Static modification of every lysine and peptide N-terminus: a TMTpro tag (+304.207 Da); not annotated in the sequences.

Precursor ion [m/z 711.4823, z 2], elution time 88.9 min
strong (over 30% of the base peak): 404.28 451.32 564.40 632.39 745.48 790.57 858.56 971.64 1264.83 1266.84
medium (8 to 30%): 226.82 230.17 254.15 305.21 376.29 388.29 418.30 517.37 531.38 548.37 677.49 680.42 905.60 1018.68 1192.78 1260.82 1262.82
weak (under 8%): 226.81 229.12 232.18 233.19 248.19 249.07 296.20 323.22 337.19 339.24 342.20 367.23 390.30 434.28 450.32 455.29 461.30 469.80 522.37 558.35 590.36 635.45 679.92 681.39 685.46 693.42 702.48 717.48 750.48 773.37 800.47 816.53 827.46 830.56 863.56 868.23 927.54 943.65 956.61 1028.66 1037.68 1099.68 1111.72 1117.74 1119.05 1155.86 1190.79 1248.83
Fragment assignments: 229.12 int(ID), 305.21 whole tag, 342.20 int(IDL), 376.29 a1+, 404.28 b1+, 451.32 y1+, 455.29 int(IDLL), 517.37 b2+, 564.40 y2+, 632.39 b3+, 677.49 y3+, 702.48 prec-H2O++, 717.48 a4+, 745.48 b4+, 790.57 y4+, 830.56 a5+, 858.56 b5+, 905.60 y5+, 943.65 a6+, 971.64 b6+, 1018.68 y6+
Assignment: VIDLLIK 0.80 or VLDIIIK 0.20

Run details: The protease here was trypsin. Which instrument? Orbitrap Fusion Lumos.